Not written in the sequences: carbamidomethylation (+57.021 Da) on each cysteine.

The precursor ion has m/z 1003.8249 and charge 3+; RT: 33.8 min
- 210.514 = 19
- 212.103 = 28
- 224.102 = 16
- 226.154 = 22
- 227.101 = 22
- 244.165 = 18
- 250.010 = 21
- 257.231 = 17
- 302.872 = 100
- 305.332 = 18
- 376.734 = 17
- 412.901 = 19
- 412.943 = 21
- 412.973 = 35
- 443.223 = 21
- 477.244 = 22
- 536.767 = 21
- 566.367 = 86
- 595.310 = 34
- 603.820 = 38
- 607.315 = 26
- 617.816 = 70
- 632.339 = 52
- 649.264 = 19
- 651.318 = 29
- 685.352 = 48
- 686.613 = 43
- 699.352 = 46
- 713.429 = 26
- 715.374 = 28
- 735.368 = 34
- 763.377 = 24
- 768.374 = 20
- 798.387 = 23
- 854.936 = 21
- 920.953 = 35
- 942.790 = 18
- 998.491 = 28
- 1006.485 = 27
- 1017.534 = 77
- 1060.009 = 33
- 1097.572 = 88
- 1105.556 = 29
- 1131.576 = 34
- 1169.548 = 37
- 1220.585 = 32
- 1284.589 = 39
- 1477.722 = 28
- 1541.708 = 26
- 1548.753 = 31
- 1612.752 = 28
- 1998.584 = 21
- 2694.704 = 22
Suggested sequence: GKQEAHFSLVHYAGTVDYNIM[Oxidation]GWLEK (confidence 0.99)
PTMs: oxidation on M21 | Formula: C137H201N35O40S | Calculated monoisotopic mass: 3008.4491 Da | Precursor error: +1.3 ppm | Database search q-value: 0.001 | Observed mass: 3008.453 Da | Order taken from the database: G1-E4, A5-H6, S8-L9, T15-V16, N19-M21, G22-K26
Peak identities: 443.223 b(4); 617.816 b(11)^2+; 632.339 y(5); 651.318 b(6); 699.352 b(12)^2+; 715.374 y(6)-CH4SO; 763.377 b(14)^2+; 798.387 b(7); 854.936 b(16)-NH3^2+; 920.953 b(17)^2+; 998.491 b(9); 1006.485 y(8); 1097.572 b(10); 1105.556 y(9)-CH4SO; 1169.548 y(9); 1220.585 y(10)-CH4SO; 1284.589 y(10); 1477.722 y(13)-CH4SO; 1541.708 y(13); 1548.753 y(14)-CH4SO; 1612.752 y(14)

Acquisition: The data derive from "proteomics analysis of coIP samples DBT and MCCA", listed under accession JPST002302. Sampled organism(s): Mus musculus. The sample: treatment: anti-MCCA antibody pull-down. The protease here was trypsin. Mass spectrometer Q Exactive, fragmentation HCD.